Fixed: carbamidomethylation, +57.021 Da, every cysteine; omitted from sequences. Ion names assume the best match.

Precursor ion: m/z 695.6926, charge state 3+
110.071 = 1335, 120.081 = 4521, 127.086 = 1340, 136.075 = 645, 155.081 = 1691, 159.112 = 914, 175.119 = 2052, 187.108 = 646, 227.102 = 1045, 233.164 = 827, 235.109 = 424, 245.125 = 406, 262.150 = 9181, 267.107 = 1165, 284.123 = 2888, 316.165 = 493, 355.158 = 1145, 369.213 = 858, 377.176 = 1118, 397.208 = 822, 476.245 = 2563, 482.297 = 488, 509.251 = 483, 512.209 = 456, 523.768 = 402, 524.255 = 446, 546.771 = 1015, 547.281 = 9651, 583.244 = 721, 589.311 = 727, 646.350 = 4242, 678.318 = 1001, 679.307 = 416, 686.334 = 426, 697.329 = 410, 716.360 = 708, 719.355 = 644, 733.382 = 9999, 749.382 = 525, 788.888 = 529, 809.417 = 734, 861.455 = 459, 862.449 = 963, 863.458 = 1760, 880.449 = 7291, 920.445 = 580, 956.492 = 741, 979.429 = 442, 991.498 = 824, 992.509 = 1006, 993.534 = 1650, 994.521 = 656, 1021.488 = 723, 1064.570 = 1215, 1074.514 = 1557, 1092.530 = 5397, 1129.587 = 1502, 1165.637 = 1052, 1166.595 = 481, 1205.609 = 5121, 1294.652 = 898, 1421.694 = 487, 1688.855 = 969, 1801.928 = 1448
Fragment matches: 175.119 = y1 | 262.150 = y2 | 377.176 = y3 | 476.245 = y4 | 547.281 = y5 | 646.350 = y6 | 733.382 = y7 | 880.449 = y8 | 993.534 = y9 | 1064.570 = y10 | 1294.652 = y12 | 716.360 = y13 2+ | 1688.855 = y16 | 1801.928 = y17 | 155.081 = b2 | 284.123 = b3 | 397.208 = b4 | 920.445 = b9 | 1021.488 = b10 | 1092.530 = b11 | 546.771 = b11 2+ | 1205.609 = b12 | 245.125 = y2-NH3 | 1074.514 = b11-H2O | 1421.694 = b14-H2O | 127.086 = a2 | 369.213 = a4 | 159.112 = int. SV-CO | 187.108 = int. SV | 227.102 = int. PE | 235.109 = int. FS | 267.107 = int. HE | 110.071 = imm. H | 120.081 = imm. F
Suggested sequence: GPELLGSHETALFSVAVDSR
Conf.: very strong
Calculated mass: 2084.0538 Da
Precursor error: +1.0 ppm
Explained intensity: 80%
Neutral mass: 2084.056 Da
Order not fixed by the main ion series: G1-P2, L5-S7

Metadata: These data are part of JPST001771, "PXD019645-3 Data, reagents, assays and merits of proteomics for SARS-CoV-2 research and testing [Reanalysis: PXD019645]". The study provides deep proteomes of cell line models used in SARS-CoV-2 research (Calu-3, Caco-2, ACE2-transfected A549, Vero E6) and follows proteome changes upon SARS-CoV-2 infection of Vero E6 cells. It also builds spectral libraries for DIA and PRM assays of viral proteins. The proteins had been digested by trypsin. The mass spectrometer was Orbitrap Fusion Lumos.